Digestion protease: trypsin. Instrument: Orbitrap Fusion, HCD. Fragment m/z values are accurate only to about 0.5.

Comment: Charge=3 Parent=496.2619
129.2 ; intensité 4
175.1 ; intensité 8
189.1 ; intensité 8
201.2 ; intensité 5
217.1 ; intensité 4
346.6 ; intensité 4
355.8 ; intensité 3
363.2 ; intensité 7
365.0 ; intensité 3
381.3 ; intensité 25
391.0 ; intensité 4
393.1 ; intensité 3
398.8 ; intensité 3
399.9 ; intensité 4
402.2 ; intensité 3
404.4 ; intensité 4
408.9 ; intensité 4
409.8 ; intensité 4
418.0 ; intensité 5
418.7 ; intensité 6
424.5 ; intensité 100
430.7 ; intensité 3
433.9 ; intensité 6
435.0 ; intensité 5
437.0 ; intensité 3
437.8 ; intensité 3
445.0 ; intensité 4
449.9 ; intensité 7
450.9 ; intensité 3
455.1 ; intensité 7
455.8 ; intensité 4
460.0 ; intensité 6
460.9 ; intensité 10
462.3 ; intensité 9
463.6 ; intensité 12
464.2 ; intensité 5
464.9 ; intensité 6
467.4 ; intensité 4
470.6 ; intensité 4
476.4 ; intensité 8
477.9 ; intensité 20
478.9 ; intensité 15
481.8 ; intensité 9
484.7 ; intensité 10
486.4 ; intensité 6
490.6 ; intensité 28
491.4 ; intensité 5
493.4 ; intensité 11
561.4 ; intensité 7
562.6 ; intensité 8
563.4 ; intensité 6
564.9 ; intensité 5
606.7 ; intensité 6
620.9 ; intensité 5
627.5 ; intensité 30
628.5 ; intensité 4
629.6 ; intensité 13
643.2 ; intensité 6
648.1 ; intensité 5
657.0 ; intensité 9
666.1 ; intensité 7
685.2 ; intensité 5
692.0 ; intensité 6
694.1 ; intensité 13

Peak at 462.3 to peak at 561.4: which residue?
The residue matching the gap of 99.1 is valine (V), residue mass 99.1.

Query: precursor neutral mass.
Taking the proton mass 1.00728 off the m/z and then multiplying by 3 gives 1485.764 Da.

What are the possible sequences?
SEERGPNRVVSTR (confidence 0.99)

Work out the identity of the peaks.
175.1  y1+
217.1  b2+
363.2  y3+
381.3  y10+++
424.5  y11+++
462.3  y4+
463.6  b8++
490.6  p-H2O+++
493.4  y9++
561.4  y5+
562.6  b10++ or y10-H2O++
657.0  b12++

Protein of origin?
Toluene tolerance protein (BK022_15505, A0A1S1P7T9), residues 124 to 136 (other genes whose proteins hold it: 1).

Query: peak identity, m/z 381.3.
m/z 381.3 = y10+++; the last 10 residues (RGPNRVVSTR), charge 3+.

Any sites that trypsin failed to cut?
Total missed: 2 (after R4 and R8).

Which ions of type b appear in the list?
b2, b8 and b12.